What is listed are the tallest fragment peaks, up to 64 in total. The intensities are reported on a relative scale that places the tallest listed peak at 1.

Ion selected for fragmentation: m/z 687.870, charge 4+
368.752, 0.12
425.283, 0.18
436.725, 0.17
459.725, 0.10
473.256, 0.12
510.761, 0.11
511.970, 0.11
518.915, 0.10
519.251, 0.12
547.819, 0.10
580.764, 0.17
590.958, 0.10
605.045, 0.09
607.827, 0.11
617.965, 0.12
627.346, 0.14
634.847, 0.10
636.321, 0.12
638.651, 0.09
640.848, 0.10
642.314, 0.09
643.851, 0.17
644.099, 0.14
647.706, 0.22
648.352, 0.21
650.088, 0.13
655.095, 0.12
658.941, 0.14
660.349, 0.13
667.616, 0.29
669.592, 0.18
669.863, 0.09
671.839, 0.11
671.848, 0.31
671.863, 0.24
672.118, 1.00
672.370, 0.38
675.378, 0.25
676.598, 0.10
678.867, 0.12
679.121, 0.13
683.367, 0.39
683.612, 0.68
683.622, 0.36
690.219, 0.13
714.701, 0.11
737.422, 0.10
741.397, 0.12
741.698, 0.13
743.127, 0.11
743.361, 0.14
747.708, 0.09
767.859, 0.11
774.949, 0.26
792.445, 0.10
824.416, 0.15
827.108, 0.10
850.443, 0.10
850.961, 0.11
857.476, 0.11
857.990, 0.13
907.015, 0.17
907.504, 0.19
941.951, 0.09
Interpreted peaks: 425.283 y7^2, 774.949 y13^2, 907.015 y15^2, 647.706 y16^3, 648.352 y22^4, 519.251 b10^2, 590.958 b16^3, 459.725 b9-H2O^2, 941.951 b17-NH3^2, 683.367 precursor-H2O^4, 683.612 precursor-NH3^4, 683.622 precursor-H2O^4 iso1
Top candidate: GTSKESAM(+15.99)KTYVEKVDELKKKYGI
Confidence in the match: high
PTMs: oxidation on M8
Formula: C121H202N30O40S
Monoisotopic mass: 2747.4415 Da
Protein: Acyl-CoA-binding protein (Dbi, P31786)
Organism: Mus musculus
Order taken from the database: G1-T2, S3-M8, V12-D16, L18-I24

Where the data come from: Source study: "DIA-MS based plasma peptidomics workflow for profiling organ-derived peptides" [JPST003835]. The sample under study is from Mus musculus. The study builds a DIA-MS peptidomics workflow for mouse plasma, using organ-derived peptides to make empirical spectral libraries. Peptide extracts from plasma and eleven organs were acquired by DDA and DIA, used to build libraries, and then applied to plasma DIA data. Sample details: material: liver; extract: endogenous peptide extract. The peptides were not produced by a protease digestion step. The measurements were made on timsTOF HT.